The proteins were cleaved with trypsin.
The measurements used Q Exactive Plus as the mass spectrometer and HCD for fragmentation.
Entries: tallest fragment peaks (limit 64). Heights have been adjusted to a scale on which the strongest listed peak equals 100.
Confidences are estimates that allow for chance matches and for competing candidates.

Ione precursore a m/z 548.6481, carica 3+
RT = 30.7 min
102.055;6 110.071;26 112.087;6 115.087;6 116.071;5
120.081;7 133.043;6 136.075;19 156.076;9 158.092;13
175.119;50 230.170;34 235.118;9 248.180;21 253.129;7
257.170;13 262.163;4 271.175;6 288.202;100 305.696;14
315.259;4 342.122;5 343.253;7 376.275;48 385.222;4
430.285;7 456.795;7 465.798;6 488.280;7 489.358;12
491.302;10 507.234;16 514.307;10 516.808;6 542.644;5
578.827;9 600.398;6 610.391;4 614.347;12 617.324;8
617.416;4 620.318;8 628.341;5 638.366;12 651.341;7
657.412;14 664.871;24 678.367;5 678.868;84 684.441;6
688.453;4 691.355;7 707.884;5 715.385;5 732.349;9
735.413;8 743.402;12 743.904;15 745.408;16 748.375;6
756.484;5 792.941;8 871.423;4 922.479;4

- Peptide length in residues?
  Residues: 13.

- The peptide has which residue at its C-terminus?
  The residue is arginine (R).

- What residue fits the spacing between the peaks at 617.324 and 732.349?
  A residue mass of 115.027, that of aspartate (D), matches the observed gap of 115.025.

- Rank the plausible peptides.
  - [+229.1629]-LSLGGVRDEAEIR (confident)

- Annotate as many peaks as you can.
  {"imm. E": 102.055, "imm. R-NH3": 112.087, "y1-NH3": 158.092, "y1": 175.119, "cleaved tag": 230.170, "y2-NH3": 271.175, "y2": 288.202, "a1": 315.259, "b1": 343.253, "b2": 430.285, "b7 2+": 456.795, "y4": 488.280, "b8 2+": 514.307, "parent-H2O 3+": 542.644, "b9 2+": 578.827, "b10 2+": 614.347, "y5": 617.324, "y12 2+": 651.341, "b5": 657.412, "b11 2+": 678.868, "y6": 732.349, "b12 2+": 735.413, "b6": 756.484, "y7-NH3": 871.423}

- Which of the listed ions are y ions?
  y1, y2, y4, y5, y6 and y12.